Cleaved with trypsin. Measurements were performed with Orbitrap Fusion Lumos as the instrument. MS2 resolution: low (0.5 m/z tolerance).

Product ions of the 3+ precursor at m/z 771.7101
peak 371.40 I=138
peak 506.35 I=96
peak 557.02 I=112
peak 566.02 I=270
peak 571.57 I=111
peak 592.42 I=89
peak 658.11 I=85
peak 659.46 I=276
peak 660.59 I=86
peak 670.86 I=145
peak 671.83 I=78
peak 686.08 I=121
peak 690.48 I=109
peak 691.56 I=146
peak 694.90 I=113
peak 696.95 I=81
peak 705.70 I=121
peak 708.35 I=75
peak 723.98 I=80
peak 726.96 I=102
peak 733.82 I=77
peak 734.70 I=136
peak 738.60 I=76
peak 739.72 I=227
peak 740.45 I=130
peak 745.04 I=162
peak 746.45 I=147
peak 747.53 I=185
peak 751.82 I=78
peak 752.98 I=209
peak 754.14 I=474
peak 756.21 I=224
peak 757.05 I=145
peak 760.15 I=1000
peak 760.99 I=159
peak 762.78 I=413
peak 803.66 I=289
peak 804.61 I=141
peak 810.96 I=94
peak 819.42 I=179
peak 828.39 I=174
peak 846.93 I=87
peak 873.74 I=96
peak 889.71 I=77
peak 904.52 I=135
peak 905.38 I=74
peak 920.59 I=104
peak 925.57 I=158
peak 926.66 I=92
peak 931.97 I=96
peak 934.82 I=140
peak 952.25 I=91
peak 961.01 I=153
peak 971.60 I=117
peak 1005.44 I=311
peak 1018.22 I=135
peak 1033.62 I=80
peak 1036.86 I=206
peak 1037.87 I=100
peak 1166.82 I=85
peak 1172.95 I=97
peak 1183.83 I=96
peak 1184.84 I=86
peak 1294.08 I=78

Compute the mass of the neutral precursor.
With 1.00728 as the proton mass, (m/z − 1.00728) × 3 = 2312.108 Da.

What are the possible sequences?
LLEHVFWSNGPETGSPSVDNK
Posterior probability: 0.99

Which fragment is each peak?
mz,ion
566.02,y11++
592.42,b5 or b10++
659.46,y6
660.59,y6 isotope
694.90,y14++
705.70,b12++
746.45,y7
756.21,b13++
904.52,y9
905.38,y9 isotope
925.57,b7
926.66,b7 isotope
1018.22,b19-H2O++
1033.62,y10
1183.83,b10
1184.84,b10 isotope

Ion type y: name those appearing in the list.
y6, y7, y9, y10, y11 and y14.

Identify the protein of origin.
etheroleic acid synthase (CYP74K1, D8S625), residues 416 to 436; the same sequence is also encoded elsewhere (other genes: 2).